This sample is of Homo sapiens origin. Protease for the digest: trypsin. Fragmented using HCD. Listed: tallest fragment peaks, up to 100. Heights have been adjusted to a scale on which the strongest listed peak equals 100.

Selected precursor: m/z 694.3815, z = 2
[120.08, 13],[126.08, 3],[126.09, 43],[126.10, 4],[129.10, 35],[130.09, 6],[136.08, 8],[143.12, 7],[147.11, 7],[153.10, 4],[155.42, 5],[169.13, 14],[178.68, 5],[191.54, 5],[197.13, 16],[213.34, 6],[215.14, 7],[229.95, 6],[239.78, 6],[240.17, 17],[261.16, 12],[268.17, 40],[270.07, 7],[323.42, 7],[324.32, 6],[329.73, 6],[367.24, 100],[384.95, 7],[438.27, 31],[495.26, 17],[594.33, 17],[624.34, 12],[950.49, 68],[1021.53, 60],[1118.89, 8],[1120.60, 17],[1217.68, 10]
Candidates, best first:
1) [+42.0106]-KPVAGALDVSFNK, probability 70%
2) K[+42.0106]PVAGALDVSFNK, probability 30%
The site of the modification is ambiguous.
Protein match: COP9 signalosome complex subunit 8 (COPS8, Q99627)
Neutral mass: 1386.748 Da
Matched peaks for the first candidate: y1 at 147.11, y2 at 261.16, y4 at 495.26, y5 at 594.33, y9 at 950.49, y10 at 1021.53, y11 at 1120.60, b2 at 268.17, b3 at 367.24, b4 at 438.27, y1-H2O at 129.10, y1-NH3 at 130.09, a1 at 143.12, a2 at 240.17, internal-PV-CO at 169.13, internal-PV at 197.13, imm(F) at 120.08